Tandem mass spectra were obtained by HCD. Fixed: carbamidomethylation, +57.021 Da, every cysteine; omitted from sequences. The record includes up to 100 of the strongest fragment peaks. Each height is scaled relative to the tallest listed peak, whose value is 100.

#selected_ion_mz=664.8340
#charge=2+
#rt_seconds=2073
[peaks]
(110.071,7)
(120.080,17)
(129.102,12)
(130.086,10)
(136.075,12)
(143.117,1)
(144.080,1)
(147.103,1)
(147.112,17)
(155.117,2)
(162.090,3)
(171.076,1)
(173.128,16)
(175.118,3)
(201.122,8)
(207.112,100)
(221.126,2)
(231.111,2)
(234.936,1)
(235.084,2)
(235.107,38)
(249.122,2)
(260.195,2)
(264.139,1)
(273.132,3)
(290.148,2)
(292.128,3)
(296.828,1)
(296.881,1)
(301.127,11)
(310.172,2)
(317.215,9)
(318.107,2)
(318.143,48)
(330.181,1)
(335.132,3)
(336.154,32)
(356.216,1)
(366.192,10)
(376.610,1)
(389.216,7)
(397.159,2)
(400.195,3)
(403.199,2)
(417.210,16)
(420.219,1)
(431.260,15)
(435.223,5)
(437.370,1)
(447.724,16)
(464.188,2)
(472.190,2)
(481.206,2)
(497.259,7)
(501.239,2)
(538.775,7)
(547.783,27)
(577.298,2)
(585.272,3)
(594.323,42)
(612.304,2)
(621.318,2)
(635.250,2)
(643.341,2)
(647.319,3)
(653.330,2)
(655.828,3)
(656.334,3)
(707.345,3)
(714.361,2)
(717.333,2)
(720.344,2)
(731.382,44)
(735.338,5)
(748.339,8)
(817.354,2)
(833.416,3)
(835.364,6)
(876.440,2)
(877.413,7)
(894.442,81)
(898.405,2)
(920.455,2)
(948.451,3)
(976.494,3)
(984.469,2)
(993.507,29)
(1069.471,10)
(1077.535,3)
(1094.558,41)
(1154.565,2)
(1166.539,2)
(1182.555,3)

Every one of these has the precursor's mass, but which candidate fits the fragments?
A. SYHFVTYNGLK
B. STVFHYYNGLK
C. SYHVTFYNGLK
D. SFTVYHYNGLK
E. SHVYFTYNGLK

Answer: D

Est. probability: 0.99
Interpreted peaks:
imm H	110.071
imm F	120.080
y1-H2O	129.102
y1-NH3	130.086
imm Y	136.075
y1	147.112
int TV-CO	173.128
int TV	201.122
a2	207.112
int FT-CO	221.126
int FT-H2O	231.111
b2	235.107
int FT	249.122
y2	260.195
int YH-CO	273.132
int YH	301.127
y3	317.215
b3-H2O	318.143
int YNG	335.132
b3	336.154
y6++	366.192
int VYH	400.195
b4-H2O	417.210
y4	431.260
b4	435.223
y7++	447.724
int YHY	464.188
int HYNG	472.190
y8++	497.259
int TVYH	501.239
y9-H2O++	538.775
y9++	547.783
y5-NH3	577.298
y5	594.323
y10-H2O++	612.304
y10++	621.318
precursor-H2O++	655.828
precursor-H2O++ 13C	656.334
a6	707.345
y6-NH3	714.361
b6-H2O	717.333
y6	731.382
b6	735.338
y7-NH3	877.413
y7	894.442
b7	898.405
y8-NH3	976.494
y8	993.507
b9	1069.471
y9-NH3	1077.535
y9	1094.558
a10	1154.565
b10	1182.555